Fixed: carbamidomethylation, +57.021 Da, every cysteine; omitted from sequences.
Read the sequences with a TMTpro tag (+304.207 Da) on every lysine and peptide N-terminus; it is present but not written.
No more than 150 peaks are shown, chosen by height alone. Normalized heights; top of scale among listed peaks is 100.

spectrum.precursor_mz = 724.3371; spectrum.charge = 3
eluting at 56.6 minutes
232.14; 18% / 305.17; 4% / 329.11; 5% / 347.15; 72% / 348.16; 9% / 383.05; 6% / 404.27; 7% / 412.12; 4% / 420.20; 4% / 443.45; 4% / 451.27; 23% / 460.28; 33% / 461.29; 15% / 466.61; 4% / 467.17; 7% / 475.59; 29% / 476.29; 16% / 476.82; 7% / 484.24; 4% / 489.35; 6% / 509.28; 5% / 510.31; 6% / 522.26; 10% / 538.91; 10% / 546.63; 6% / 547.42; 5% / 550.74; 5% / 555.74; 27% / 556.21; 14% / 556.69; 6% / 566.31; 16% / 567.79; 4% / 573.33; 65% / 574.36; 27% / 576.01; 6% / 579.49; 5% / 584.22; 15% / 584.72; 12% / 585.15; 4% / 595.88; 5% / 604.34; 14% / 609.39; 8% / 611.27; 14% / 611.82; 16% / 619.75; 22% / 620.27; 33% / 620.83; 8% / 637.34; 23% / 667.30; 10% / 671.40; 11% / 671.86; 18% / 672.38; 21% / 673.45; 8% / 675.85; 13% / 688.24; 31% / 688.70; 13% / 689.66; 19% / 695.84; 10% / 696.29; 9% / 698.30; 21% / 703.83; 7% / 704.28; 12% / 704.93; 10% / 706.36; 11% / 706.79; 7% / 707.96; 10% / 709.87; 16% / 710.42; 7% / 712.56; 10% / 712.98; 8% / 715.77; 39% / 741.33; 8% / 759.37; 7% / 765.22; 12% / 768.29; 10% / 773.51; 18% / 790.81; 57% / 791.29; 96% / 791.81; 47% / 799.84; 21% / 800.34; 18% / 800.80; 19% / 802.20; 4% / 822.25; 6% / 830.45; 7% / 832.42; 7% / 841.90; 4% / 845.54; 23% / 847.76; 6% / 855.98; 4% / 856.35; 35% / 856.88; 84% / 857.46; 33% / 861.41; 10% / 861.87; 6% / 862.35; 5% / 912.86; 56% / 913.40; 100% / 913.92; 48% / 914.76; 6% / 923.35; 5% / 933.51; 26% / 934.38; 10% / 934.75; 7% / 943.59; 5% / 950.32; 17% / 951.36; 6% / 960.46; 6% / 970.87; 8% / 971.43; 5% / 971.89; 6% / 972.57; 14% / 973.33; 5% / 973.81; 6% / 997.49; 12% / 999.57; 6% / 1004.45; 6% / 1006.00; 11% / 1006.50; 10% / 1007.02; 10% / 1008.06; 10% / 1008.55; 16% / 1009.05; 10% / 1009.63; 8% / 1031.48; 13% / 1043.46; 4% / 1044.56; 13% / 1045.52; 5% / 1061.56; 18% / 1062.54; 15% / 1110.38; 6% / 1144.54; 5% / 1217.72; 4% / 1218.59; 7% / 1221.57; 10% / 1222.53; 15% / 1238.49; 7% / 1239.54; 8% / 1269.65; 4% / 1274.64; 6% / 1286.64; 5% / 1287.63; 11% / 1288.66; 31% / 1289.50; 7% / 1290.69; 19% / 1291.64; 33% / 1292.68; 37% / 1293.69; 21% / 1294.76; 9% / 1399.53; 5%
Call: GCDQGQCGACTVLIDGR
Match probability: 0.99
Other contenders: none found
Modified residues: only the fixed ones
Theoretical neutral mass: 2169.9890 Da
Precursor error: +0.2 ppm
Matched intensity: 30%
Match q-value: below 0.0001
Taxon: Streptomyces formicae
Precursor neutral mass: 2169.989 Da
Identified fragments: 913.40 b14++; 347.15 y3; 573.33 y5; 790.81 b12-H2O++; 856.35 b13++; 460.28 y4; 574.36 y5 isotope; 933.51 y8; 637.34 b3; 619.75 b9++; 672.38 y6; 799.84 b12++; 1061.56 y10; 232.14 y2; 773.51 y7; 1062.54 y10 isotope; 584.22 b8++; 1044.56 y10-NH3; 934.38 y8 isotope; 522.26 b2; 1221.57 y11; 609.39 a3; 673.45 y6 isotope; 1238.49 b9; 703.83 y13++; 1004.45 y9; 1110.38 b7; 1045.52 y10-NH3 isotope

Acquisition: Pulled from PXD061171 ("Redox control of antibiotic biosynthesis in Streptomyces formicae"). Organism(s): Streptomyces formicae. Conditions of this sample: material: whole-cell biomass; medium: SFM agar; time: 5 days growth. Peptides were produced with trypsin as the protease. Recorded with CID fragmentation (instrument: Orbitrap Eclipse). The fragment scans are low resolution (about ±0.5 m/z).